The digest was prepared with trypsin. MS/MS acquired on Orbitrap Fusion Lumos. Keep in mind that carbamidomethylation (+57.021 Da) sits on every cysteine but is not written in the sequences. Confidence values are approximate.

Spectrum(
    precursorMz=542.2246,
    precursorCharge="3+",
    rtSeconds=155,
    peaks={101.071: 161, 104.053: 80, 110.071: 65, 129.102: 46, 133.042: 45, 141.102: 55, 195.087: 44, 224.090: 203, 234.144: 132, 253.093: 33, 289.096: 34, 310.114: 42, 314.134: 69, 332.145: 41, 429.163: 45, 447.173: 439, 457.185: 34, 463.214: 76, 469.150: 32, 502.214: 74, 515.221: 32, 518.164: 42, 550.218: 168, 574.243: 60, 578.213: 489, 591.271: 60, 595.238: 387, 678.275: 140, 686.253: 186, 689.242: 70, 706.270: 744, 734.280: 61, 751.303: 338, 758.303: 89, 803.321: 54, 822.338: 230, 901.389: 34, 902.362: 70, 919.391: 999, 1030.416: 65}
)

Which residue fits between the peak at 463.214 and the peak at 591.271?
Difference 128.057, in line with glutamine (Q) (residue mass 128.059).

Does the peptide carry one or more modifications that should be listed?
Modifications to report: none.

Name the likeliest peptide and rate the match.
HGHDMQPACQNDSK
Probability: 99%

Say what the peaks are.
{"Imm-Q": 101.071, "Imm-M": 104.053, "Imm-H": 110.071, "y(1)-H2O": 129.102, "Imm-C(cam)": 133.042, "b(2)": 195.087, "b(4)^2+": 224.090, "y(2)": 234.144, "internal HD": 253.093, "internal CQ": 289.096, "internal GHD": 310.114, "b(3)-H2O": 314.134, "b(3)": 332.145, "b(4)-H2O": 429.163, "b(4)": 447.173, "internal QPAC": 457.185, "y(4)": 463.214, "y(9)-H2O^2+": 515.221, "internal CQND": 518.164, "a(5)": 550.218, "y(5)-NH3": 574.243, "b(5)": 578.213, "y(5)": 591.271, "a(6)": 678.275, "internal PACQND": 686.253, "b(6)-NH3": 689.242, "b(6)": 706.270, "y(6)-NH3": 734.280, "y(6)": 751.303, "b(7)": 803.321, "y(7)": 822.338, "y(8)-H2O": 901.389, "y(8)-NH3": 902.362, "y(8)": 919.391, "y(9)-NH3": 1030.416}